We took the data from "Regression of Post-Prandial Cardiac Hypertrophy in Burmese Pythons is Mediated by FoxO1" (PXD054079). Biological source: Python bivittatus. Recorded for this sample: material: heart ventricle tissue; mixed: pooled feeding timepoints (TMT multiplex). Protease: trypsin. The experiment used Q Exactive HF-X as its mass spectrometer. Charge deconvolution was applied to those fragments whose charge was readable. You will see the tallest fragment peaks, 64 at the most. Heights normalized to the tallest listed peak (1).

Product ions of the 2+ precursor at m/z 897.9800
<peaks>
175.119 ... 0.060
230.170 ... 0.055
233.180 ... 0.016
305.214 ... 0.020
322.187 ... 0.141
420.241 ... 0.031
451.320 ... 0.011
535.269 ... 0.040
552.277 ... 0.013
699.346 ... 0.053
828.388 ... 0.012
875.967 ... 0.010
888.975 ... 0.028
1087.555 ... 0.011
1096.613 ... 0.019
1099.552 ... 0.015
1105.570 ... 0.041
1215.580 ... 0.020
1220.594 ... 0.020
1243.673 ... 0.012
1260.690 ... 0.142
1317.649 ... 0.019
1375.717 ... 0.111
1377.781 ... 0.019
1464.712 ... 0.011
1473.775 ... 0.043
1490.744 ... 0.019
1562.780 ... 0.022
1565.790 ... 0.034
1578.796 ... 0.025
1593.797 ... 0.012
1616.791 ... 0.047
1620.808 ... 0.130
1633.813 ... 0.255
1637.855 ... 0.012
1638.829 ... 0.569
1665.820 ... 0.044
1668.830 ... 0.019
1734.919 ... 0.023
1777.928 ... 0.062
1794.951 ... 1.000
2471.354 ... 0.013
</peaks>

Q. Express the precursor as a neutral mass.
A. First m/z − 1.00728, then × 2: 1793.945 Da.

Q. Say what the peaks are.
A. {"175.119": "y1", "305.214": "cleaved tag", "322.187": "y2", "420.241": "b1", "535.269": "b2", "552.277": "y4", "699.346": "y5", "828.388": "y6", "888.975": "parent-H2O²⁺", "1096.613": "b4", "1243.673": "b5", "1260.690": "y7", "1375.717": "y8", "1473.775": "b7", "1794.951": "parent"}

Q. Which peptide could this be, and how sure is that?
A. [+304.2071]-DDK[+304.2071]EFTEFR - high

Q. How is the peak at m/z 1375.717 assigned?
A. For m/z 1375.717, the assignment is y8: the last 8 residues (DKEFTEFR), charge 1+.

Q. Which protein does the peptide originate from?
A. Protein NipSnap homolog 2 (NIPSNAP2, A0A9F2QXC0), residues 147 to 155.

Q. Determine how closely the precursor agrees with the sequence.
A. The error is +0.5 ppm, given a calculated m/z of 897.9795.